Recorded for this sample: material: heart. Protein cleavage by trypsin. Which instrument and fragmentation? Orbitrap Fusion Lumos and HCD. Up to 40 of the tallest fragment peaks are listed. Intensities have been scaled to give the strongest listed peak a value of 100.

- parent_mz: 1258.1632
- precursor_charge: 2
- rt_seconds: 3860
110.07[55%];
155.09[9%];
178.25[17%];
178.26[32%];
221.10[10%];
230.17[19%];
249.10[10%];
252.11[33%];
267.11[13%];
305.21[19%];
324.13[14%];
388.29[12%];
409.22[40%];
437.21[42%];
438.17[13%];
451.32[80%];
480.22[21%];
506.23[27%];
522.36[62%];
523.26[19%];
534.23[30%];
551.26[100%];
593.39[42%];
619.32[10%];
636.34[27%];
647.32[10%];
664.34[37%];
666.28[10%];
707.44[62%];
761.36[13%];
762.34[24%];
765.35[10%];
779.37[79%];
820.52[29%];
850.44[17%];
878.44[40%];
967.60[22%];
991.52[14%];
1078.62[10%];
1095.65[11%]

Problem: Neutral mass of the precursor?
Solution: 2514.312 Da, from (m/z − 1.00728) × 2.

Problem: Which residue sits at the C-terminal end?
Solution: K, that is, lysine.

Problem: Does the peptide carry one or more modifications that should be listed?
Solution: Yes. Modification list: a TMTpro tag on K20.

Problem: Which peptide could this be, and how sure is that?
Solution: LGEHNIDVLEGNEQFINAAK(tmtpro), probability 99%

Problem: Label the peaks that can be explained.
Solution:
451.32 → y1
522.36 → y2
593.39 → y3
707.44 → y4
820.52 → y5
967.60 → y6
1095.65 → y7
437.21 → b4
551.26 → b5
664.34 → b6
779.37 → b7
878.44 → b8
991.52 → b9
1078.62 → y7-NH3
534.23 → b5-NH3
647.32 → b6-NH3
761.36 → b7-H2O
762.34 → b7-NH3
409.22 → a4
523.26 → a5
636.34 → a6
850.44 → a8
249.10 → internal-EH-H2O
252.11 → internal-HN
267.11 → internal-EH
324.13 → internal-GEH
438.17 → internal-GEHN
480.22 → internal-HNID
110.07 → immonium H
305.21 → intact tag

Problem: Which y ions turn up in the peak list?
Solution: y1, y2, y3, y4, y5, y6 and y7.

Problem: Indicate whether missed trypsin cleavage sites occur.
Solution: No.

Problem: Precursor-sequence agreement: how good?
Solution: Theoretical m/z = 1258.1592, thus error = +3.2 ppm.

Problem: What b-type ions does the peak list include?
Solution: b4, b5, b6, b7, b8 and b9.